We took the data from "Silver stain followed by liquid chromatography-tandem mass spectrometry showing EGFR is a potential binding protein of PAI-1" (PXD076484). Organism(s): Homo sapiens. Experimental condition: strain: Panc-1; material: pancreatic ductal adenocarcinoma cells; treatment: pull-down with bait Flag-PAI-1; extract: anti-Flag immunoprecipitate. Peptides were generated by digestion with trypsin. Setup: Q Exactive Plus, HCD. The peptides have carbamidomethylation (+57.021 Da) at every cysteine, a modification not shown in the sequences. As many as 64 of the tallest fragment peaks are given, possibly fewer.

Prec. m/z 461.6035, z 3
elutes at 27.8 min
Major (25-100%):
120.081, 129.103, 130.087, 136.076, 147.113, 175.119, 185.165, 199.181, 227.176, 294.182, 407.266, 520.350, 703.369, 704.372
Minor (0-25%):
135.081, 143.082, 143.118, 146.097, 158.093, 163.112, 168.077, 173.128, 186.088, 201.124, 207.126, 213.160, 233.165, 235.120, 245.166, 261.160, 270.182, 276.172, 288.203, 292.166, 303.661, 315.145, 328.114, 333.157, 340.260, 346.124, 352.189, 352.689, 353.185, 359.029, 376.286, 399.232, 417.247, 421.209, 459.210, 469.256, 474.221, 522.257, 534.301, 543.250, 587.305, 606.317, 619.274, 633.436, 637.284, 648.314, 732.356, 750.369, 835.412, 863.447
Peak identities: 147.113 is y1 | 294.182 is y2 | 407.266 is y3 | 520.350 is y4 | 633.436 is y5 | 292.166 is b2 | 421.209 is b3 | 522.257 is b4 | 637.284 is b5 | 750.369 is b6 | 863.447 is b7 | 129.103 is y1-H2O | 130.087 is y1-NH3 | 276.172 is y2-H2O | 619.274 is b5-H2O | 732.356 is b6-H2O | 199.181 is int(LL-CO) | 227.176 is int(LL) | 233.165 is int(LF-CO) | 261.160 is int(LF) | 328.114 is int(ETD-H2O) | 340.260 is int(LLI) | 346.124 is int(ETD) | 459.210 is int(ETDL) | 474.221 is int(KETD) | 120.081 is imm. F | 136.076 is imm. Y
First choice: YKETDLLILFK 99%
Modified residues: none; Formula: C67H107N13O18; Mass error: +2.1 ppm; Share of listed intensity explained: 63%; Protein: Lupus La protein (SSB, P05455); Protein positions: 175-185; Protein's organism: Homo sapiens; Stretches of unproven order: Y1-K2